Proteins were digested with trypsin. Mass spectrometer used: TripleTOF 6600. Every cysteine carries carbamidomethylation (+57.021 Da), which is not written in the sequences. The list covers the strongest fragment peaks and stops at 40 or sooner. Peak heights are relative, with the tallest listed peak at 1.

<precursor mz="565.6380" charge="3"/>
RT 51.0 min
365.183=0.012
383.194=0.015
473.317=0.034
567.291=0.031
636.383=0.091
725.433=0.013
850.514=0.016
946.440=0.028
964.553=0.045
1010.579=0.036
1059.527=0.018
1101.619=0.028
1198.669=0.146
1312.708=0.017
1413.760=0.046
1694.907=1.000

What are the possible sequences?
(pyro)-QAVTNPHNTLYAVKR
Match confidence: very high, 99%

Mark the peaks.
b4-H2O = 365.183, b4 = 383.194, y4 = 473.317, y5 = 636.383, y7 = 850.514, b9 = 946.440, y8 = 964.553, b10 = 1059.527, y9 = 1101.619, y10 = 1198.669, y11 = 1312.708, y12 = 1413.760, precursor = 1694.907